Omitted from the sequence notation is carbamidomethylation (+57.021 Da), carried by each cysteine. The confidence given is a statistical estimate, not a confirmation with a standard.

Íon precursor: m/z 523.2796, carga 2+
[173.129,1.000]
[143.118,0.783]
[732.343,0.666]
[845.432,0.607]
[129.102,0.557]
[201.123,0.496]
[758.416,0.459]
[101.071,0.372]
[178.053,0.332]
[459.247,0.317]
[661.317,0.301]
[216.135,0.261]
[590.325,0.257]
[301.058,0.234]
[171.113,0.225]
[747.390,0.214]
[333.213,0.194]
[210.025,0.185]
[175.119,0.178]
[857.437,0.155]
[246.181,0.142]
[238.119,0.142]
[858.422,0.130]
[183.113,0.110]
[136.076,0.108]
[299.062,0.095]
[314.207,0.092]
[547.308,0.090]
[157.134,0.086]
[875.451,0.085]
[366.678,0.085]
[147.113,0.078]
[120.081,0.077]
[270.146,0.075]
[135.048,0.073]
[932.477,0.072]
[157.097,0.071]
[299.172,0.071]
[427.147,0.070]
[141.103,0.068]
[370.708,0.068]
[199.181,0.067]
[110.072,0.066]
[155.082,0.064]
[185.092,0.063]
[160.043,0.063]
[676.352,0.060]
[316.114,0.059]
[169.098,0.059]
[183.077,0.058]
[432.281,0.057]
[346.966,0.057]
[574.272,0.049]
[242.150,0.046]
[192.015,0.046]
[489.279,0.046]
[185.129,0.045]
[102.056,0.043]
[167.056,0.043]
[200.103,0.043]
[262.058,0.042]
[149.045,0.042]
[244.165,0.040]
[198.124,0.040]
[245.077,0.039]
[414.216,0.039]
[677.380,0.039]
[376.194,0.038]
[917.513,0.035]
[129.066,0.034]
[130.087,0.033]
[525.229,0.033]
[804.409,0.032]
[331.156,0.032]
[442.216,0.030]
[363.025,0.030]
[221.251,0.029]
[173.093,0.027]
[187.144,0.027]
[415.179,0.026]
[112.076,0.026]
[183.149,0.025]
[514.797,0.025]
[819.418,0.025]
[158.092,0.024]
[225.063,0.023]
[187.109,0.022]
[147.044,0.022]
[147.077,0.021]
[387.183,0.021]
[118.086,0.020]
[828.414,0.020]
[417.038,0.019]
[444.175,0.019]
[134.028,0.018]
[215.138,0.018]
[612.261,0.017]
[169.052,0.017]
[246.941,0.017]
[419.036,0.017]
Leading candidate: GLQAEDVSKV
Match confidence: high
Formula: C44H76N12O17; Monoisotopic mass: 1044.5451 Da; Error: -0.5 ppm; Share of listed intensity explained: 22%; Bond coverage: 8 of 9; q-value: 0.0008; Measured neutral mass: 1044.545 Da; Order not shown by the fragments: G1-L2
Matched peaks:
143.118 → a2
101.071 → immonium Q
171.113 → b2
747.390 → y7
333.213 → y3
857.437 → y8-H2O
246.181 → y2
858.422 → y8-NH3
547.308 → y5
875.451 → y8
299.172 → b3
676.352 → y6
432.281 → y4
102.056 → immonium E
118.086 → y1

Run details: Proteins were digested with trypsin. Instrument for these spectra: Orbitrap Fusion. Fragment peaks have been charge-reduced to 1+ wherever their charge could be determined.